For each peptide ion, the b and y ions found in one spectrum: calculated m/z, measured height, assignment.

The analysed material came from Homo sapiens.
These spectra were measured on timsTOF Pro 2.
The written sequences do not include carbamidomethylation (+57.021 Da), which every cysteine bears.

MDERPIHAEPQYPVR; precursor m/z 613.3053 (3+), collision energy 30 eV
371.240:40 <y3>
380.211:50 <y6++>
440.211:37 <b7++>
475.729:5 <b8++>
534.303:38 <y4>
540.251:100 <b9++>
548.780:20 <y9++>
588.777:30 <b10++>
652.806:29 <b11++>
662.362:33 <y5>
734.338:34 <b12++>
742.355:11 <b6>
759.415:67 <y6>
832.398:36 <b14++>
853.934:49 <y14++>
879.414:22 <b7>
888.457:22 <y7>
950.451:21 <b8>
959.495:40 <y8>
1079.494:26 <b9>
1096.553:46 <y9>

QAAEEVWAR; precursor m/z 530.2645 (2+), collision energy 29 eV
271.140:76 <b3>
400.183:25 <b4>
432.235:51 <y3>
531.304:93 <y4>
660.346:84 <y5>
789.389:23 <y6>
814.373:84 <b7>
860.426:59 <y7>
931.463:100 <y8>

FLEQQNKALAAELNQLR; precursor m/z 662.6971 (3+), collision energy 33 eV
261.160:25 <b2>
288.203:7 <y2>
322.198:10 <y5++>
386.719:7 <y6++>
390.202:19 <b3>
416.262:17 <y3>
422.238:6 <y7++>
444.732:10 <b7++>
457.756:8 <y8++>
480.251:19 <b8++>
514.298:8 <y9++>
518.261:16 <b4>
530.305:53 <y4>
536.793:10 <b9++>
572.311:27 <b10++>
607.830:17 <b11++>
613.864:14 <y11++>
643.389:100 <y5>
646.320:8 <b5>
670.886:16 <y12++>
672.351:16 <b12++>
728.893:17 <b13++>
734.915:29 <y13++>
760.362:7 <b6>
772.431:64 <y6>
785.915:7 <b14++>
798.944:34 <y14++>
843.468:85 <y7>
849.944:4 <b15++>
863.466:76 <y15++>
888.457:11 <b7>
906.486:11 <b16++>
914.505:90 <y8>
920.008:8 <y16++>
959.495:28 <b8>
1027.589:27 <y9>
1072.579:13 <b9>
1098.627:5 <y10>
1143.616:6 <b10>
1214.653:3 <b11>
1226.722:1 <y11>
1340.765:10 <y12>
1343.695:6 <b12>
1456.779:4 <b13>
1468.823:3 <y13>